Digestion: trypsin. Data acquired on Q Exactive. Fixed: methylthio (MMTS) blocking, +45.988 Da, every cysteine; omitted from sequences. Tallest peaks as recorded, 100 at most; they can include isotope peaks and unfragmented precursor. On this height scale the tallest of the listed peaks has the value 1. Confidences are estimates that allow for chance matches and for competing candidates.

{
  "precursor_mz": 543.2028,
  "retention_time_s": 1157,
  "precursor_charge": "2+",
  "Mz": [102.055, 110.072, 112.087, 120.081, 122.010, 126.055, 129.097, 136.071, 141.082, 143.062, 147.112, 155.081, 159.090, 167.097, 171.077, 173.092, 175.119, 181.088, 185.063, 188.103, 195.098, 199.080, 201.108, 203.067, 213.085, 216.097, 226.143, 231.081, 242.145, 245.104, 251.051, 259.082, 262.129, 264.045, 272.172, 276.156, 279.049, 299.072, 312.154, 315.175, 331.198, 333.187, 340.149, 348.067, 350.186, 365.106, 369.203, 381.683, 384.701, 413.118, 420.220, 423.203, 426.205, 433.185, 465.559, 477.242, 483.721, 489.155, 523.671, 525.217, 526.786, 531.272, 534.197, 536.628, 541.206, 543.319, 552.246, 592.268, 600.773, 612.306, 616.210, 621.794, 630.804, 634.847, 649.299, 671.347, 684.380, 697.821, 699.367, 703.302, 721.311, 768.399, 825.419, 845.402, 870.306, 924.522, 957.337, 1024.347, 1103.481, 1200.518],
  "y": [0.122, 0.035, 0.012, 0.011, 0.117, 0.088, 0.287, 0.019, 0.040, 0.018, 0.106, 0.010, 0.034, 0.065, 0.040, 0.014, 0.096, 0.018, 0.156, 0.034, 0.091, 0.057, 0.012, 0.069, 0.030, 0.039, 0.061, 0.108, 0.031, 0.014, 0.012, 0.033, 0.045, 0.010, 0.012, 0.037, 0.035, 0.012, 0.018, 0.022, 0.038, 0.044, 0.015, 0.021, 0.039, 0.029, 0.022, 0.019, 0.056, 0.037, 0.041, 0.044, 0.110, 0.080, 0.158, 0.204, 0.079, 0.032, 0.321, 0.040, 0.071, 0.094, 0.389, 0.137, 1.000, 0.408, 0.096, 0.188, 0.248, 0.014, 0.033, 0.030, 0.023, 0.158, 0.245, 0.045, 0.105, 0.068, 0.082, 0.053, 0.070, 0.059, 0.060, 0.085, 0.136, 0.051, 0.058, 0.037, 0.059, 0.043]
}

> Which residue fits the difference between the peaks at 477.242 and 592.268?
A residue mass of 115.027, that of aspartate (D), matches the observed gap of 115.026.

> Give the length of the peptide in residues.
A total of 10 residues.

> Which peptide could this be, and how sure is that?
QSCEDGSASR, almost certain

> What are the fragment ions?
175.119,y1 +R
333.187,y3 +AS
420.220,y4 +S
477.242,y5 +G
592.268,y6 +D
721.311,y7 +E
870.306,y8 +C
957.337,y9 +S
216.097,b2 +QS
315.175,y3-H2O
703.302,y7-H2O
348.067,b3-NH3
188.103,a2
534.197,p-H2O^2
102.055,Imm-E
112.087,Imm-R-NH3